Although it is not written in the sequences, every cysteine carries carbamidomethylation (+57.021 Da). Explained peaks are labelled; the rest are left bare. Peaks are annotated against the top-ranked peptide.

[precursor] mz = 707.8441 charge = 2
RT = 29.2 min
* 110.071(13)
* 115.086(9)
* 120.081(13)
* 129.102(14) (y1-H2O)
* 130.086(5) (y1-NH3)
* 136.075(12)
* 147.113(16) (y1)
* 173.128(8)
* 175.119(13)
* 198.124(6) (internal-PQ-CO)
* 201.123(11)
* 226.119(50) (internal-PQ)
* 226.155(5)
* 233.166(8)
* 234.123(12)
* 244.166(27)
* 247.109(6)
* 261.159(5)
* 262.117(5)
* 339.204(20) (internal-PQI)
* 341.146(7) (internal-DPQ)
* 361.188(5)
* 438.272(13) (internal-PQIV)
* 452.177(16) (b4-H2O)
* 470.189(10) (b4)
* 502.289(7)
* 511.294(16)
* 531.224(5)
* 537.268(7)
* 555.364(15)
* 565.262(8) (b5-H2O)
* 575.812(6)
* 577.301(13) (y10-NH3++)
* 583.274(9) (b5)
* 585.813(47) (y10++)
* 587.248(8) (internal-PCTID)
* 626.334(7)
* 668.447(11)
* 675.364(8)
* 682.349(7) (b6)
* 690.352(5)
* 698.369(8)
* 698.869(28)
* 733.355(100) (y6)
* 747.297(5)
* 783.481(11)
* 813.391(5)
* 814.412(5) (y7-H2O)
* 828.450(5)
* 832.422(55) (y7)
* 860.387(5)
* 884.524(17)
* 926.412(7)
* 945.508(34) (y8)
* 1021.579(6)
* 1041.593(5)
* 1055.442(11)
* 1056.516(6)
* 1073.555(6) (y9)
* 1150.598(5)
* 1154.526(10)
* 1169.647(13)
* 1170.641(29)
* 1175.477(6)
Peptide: EDPQIVPCTIDK, probability 0.90
Modifications: only the fixed ones
Elemental formula: C60H99N15O22S
Theoretical neutral mass: 1413.6810 Da
Error: -5.2 ppm
Bonds covered: 6 of 11

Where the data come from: The sample is from Scophthalmus maximus. Digestion protease: trypsin. Instrument and fragmentation method: Q Exactive HF, HCD.